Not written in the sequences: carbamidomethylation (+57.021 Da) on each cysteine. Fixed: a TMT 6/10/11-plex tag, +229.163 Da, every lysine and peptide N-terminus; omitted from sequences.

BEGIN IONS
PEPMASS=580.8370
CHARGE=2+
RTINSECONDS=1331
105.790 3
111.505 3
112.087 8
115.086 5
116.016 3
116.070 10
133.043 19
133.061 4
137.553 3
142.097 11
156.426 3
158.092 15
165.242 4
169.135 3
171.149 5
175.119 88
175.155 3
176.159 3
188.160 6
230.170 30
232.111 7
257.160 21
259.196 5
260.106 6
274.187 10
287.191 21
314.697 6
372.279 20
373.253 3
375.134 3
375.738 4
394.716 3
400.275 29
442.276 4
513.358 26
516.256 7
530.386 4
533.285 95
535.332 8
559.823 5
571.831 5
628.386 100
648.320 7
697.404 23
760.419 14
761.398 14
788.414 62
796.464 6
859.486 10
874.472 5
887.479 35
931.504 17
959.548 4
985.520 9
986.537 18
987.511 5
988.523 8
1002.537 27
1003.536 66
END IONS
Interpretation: GIIDCVVR (confidence 99%)
Formula: C47[13C]4H90N13[15N]O14S
Calculated monoisotopic mass: 1159.6586 Da
Error: +0.7 ppm
Intensity explained: 69%
Bonds covered: 7 of 7
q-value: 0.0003
Neutral mass: 1159.659 Da
Peak assignments:
112.087  Imm-R-NH3
133.043  Imm-C(cam)
158.092  y_1-NH3
175.119  y_1
230.170  tag ion
232.111  internal CV-CO
257.160  y_2-NH3
259.196  a_1
260.106  internal CV
274.187  y_2
287.191  b_1
372.279  a_2
373.253  y_3
375.134  internal DCV
400.275  b_2
513.358  b_3
516.256  y_4-NH3
533.285  y_4
571.831  precursor-H2O²⁺
628.386  b_4
760.419  a_5
761.398  y_6
788.414  b_5
859.486  a_6
874.472  y_7
887.479  b_6

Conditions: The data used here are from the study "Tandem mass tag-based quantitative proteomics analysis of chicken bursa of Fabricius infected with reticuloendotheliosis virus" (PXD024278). The sample comes from Gallus gallus. Recorded for this sample: strain: specific-pathogen-free chicken; material: bursa of Fabricius; fraction: 8. The peptides result from digestion with trypsin. The fragmentation method was HCD, and the measurements were made on Q Exactive Plus.